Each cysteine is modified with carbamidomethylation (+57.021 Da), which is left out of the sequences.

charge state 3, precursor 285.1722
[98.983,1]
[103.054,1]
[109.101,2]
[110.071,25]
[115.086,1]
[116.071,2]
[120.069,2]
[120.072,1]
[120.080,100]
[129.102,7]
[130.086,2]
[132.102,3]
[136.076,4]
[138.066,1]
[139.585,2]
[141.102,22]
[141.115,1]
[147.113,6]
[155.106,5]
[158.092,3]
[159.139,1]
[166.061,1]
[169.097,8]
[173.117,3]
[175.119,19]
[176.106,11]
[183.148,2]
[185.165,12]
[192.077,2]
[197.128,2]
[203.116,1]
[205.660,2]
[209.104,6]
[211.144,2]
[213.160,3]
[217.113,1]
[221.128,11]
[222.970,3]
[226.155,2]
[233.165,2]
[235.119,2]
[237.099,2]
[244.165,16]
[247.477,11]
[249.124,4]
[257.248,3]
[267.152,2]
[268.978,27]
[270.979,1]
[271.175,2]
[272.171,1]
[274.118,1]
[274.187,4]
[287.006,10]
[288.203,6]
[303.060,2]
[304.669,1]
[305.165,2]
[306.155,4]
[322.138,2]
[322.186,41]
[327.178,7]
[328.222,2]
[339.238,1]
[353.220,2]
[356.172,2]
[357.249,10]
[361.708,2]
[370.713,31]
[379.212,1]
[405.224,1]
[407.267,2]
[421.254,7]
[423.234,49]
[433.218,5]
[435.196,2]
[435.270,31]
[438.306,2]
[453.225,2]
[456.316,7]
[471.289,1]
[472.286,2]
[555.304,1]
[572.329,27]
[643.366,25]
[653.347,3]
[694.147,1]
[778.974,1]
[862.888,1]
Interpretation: LPAHFLR
Estimated probability: 0.99
Not ruled out: n/a
Modified residues: none
Chemical formula: C41H64N12O8
Monoisotopic mass: 852.4970 Da
Error: -2.6 ppm
Cleavages seen: 6 of 6
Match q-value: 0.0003
From protein: Large ribosomal subunit protein bL28m (Mrpl28, G3HBS6)
Location: 24-30
Order not fixed by the main ion series: none
Identified fragments: 175.119 (y1+); 288.203 (y2+); 435.270 (y3+); 572.329 (y4+); 643.366 (y5+); 322.186 (y5++); 370.713 (y6++); 247.477 (y6+++); 211.144 (b2+); 158.092 (y1-NH3+); 271.175 (y2-NH3+); 555.304 (y4-NH3+); 183.148 (a2+); 141.102 (internal-PA-CO); 169.097 (internal-PA); 209.104 (internal-AH); 306.155 (internal-PAH); 356.172 (internal-AHF); 453.225 (internal-PAHF); 110.071 (imm(H)); 120.080 (imm(F))

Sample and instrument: The sample analysed here came from Cricetulus griseus. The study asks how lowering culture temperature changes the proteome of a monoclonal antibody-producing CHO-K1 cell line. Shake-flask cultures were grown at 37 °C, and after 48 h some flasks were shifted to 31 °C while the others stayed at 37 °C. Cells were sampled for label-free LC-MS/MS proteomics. Sample details: strain: CHO-K1 (monoclonal antibody producing); material: cells; medium: SFM-II; treatment: temperature shift to 31 °C. Protein digestion was performed with trypsin. Measured on Orbitrap Eclipse (HCD).